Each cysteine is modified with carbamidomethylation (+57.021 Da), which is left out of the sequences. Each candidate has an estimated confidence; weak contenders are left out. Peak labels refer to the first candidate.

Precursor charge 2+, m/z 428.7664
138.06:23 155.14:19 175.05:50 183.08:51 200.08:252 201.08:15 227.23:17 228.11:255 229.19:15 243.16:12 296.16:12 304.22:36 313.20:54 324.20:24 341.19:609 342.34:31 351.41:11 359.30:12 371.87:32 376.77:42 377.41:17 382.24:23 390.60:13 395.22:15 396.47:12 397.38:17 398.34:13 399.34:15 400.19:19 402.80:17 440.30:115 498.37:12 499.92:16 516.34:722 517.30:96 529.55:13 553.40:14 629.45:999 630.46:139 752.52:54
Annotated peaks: 175.05 -> y1; 200.08 -> a2; 228.11 -> b2; 304.22 -> y2; 313.20 -> a3; 324.20 -> b3-NH3; 341.19 -> b3; 371.87 -> y6++; 440.30 -> b4; 516.34 -> y4; 517.30 -> y4 isotope; 629.45 -> y5; 630.46 -> y5 isotope
Putative peptide: NLLVLER, probability 50%; NLLVIER, probability 50%
The I/L forms fit the peaks equally well.
Neutral mass: 855.518 Da

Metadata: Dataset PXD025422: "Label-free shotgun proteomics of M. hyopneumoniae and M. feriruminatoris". Species listed for the study: Mesomycoplasma hyopneumoniae 232 and Mycoplasma feriruminatoris. Recorded for this sample: strain: 232; material: cells; medium: Hayflick medium without glucose with 0.5% sodium pyruvate; time: 48 h growth. Proteins were cut into peptides with trypsin. Instrument and fragmentation method: LTQ Orbitrap Velos, CID. Fragments were measured at unit resolution, so match them within 0.5 m/z.